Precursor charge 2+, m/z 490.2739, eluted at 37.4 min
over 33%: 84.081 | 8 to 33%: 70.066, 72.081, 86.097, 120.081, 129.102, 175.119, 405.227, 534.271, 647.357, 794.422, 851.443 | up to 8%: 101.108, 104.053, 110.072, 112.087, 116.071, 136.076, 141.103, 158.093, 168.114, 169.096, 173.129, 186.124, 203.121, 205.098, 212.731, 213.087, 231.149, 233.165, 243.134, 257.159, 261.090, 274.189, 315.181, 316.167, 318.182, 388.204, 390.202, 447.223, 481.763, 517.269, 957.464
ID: KGFIQ(+0.98)MVR
Match confidence: 99%
Alternative assignments: n/a
Theoretical neutral mass: 978.5321 Da
Precursor mass error: +1.2 ppm
Matched intensity: 80%
Backbone bonds with an ion: 7 of 7
Source protein: Beta-methylmalyl-CoA/L-malyl-CoA lyase (SAMN04488557_3705, A0A1I7NV08)
Matched peaks:
- y1+ +R, 175.119
- y2+ +V, 274.189
- y3+ +M, 405.227
- y4+ +Q(+0.98), 534.271
- y5+ +I, 647.357
- y6+ +F, 794.422
- y7+ +G, 851.443
- b2+ +KG, 186.124
- y1-NH3+, 158.093
- y2-NH3+, 257.159
- y3-NH3+, 388.204
- b2-H2O+, 168.114
- b2-NH3+, 169.096
- b3-H2O+, 315.181
- b3-NH3+, 316.167
- a1+, 101.108
- prec-NH3++, 481.763
- int(GF), 205.098
- int(IQ(+0.98)), 243.134
- int(Q(+0.98)M), 261.090
- int(GFI), 318.182
- int(FIQ(+0.98)), 390.202
- int(GFIQ(+0.98)), 447.223
- V immonium, 72.081
- K-NH3 immonium, 84.081
- L/I immonium, 86.097
- M immonium, 104.053
- R-NH3 immonium, 112.087
- F immonium, 120.081

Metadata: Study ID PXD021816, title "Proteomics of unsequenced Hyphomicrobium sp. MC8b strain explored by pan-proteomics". The biological source of the sample is Hyphomicrobium sp. MC8b. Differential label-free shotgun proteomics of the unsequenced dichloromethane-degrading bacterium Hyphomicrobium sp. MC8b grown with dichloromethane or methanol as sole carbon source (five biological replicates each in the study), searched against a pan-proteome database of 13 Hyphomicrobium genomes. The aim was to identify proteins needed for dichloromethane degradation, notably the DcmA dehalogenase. Proteolysis: trypsin. Spectra from Q Exactive HF.